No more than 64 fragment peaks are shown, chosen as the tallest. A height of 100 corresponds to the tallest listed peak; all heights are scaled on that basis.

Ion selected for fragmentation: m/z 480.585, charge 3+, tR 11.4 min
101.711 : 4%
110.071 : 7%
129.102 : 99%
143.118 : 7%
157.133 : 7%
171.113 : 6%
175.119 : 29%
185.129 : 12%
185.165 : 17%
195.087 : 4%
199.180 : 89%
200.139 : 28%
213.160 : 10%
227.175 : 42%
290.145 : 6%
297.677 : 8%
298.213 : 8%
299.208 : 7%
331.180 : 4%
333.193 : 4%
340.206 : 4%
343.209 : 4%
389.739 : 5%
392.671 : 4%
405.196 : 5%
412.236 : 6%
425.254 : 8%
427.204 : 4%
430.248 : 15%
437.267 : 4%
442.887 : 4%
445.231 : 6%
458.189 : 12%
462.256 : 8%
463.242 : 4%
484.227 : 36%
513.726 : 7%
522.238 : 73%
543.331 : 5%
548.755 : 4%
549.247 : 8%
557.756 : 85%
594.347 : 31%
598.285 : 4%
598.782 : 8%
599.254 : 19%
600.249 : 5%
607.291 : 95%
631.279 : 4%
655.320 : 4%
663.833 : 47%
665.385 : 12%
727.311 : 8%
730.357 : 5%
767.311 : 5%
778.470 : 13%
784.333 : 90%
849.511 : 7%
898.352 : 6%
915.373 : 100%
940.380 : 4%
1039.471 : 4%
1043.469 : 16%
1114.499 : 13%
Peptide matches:
1) ILVAKMGQDGHDR, 0.99
Mods: none
Chemical formula: C60H102N20O19S
Share of listed intensity explained: 77%
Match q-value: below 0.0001
Taxon: Akkermansia muciniphila
Explained peaks: Imm-H 110.071 | int(VA-28) 143.118 | int(VA) 171.113 | y1 175.119 | int(LV-28) 185.165 | int(GH) 195.087 | a2 199.180 | int(AK) 200.139 | int(LV) 213.160 | b2 227.175 | y2 290.145 | int(VAK) 299.208 | int(AKM) 331.180 | y7^2+ 392.671 | y11^3+ 405.196 | y3 427.204 | int(VAKM) 430.248 | y12^3+ 442.887 | y8^2+ 458.189 | y4 484.227 | y9-17^2+ 513.726 | y9^2+ 522.238 | y10-18^2+ 548.755 | y10-17^2+ 549.247 | y10^2+ 557.756 | y11-18^2+ 598.285 | y11-17^2+ 598.782 | y5 599.254 | y11^2+ 607.291 | y12-17^2+ 655.320 | y12^2+ 663.833 | y6 727.311 | y7-17 767.311 | y7 784.333 | y8-17 898.352 | y8 915.373 | y9 1043.469 | y10 1114.499

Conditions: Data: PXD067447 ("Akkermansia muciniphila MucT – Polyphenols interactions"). Sample source (organism): Akkermansia muciniphila ATCC BAA-835. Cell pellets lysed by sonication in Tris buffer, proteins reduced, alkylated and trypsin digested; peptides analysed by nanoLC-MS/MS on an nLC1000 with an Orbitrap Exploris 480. Recorded for this sample: strain: MucT (ATCC BAA-835); material: cells; medium: basal medium; treatment: vehicle control; time: 12 h. Digestion was done with trypsin. Recorded with HCD fragmentation (instrument: Orbitrap Exploris 480).